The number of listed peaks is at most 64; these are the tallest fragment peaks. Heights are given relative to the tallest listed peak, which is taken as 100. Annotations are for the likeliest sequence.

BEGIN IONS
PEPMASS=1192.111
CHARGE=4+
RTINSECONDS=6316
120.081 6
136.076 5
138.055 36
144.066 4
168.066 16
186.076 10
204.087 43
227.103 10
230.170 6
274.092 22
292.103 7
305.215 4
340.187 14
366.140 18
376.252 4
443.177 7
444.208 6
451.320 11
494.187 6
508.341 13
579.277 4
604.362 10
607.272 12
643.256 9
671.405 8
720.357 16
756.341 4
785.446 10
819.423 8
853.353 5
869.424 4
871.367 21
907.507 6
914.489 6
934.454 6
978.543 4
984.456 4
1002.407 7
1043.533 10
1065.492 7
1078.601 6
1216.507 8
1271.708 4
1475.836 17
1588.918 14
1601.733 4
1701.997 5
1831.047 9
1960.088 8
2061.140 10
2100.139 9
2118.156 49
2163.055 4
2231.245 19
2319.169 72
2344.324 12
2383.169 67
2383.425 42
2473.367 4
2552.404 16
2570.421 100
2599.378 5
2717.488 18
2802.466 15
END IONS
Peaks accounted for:
| m/z | ion |
|---|---|
| 120.081 | Imm-F |
| 136.076 | Imm-Y |
| 227.103 | PE internal |
| 305.215 | intact tag |
| 340.187 | PEL internal |
| 443.177 | PTED internal |
| 444.208 | SDQL internal |
| 451.320 | y1 |
| 494.187 | b4 |
| 508.341 | y2 |
| 579.277 | a5 |
| 607.272 | b5 |
| 643.256 | PTEDAE internal |
| 671.405 | y3 |
| 720.357 | b6 |
| 785.446 | y4 |
| 819.423 | b7 |
| 907.507 | y10-NH3++ |
| 914.489 | y5 |
| 934.454 | b8 |
| 1043.533 | y6 |
| 1065.492 | b9 |
| 1475.836 | y7 |
| 1588.918 | y8 |
| 1701.997 | y9 |
| 1831.047 | y10 |
| 1960.088 | y11 |
| 2061.140 | y12 |
| 2100.139 | y13-H2O |
| 2118.156 | y13 |
| 2231.245 | y14 |
| 2344.324 | y15 |
| 2473.367 | y16 |
| 2552.404 | y17-H2O |
| 2570.421 | y17 |
| 2717.488 | y18 |
Proposed peptide: YSDQLIVDMPTEDAELDLFPELIGTEEIIK[+304.2071]EENYGK[+304.2071], 99%
Modifications: a TMTpro tag on K30 and a TMTpro tag on K36 | Chemical formula: C201[13C]14H336N42[15N]4O72S | Calculated mass: 4764.4116 Da | Source protein: Receptor-type tyrosine-protein phosphatase zeta (Ptprz1, Q62656) | Position in protein: 400-435 | Taxon: Rattus norvegicus | Measured neutral mass: 4764.415 Da

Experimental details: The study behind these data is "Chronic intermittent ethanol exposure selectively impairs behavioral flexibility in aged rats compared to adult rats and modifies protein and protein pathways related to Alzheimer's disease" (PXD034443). organism=Rattus norvegicus. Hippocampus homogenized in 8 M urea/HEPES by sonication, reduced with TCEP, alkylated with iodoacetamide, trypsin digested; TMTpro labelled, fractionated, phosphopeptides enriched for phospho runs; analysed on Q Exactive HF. Sample details: material: hippocampus; time: young adult (8 weeks old at start); tmt mix: ethanol gavage and water gavage rats; fraction: 14. Proteins were proteolysed with trypsin. The mass spectrometer was Q Exactive HF.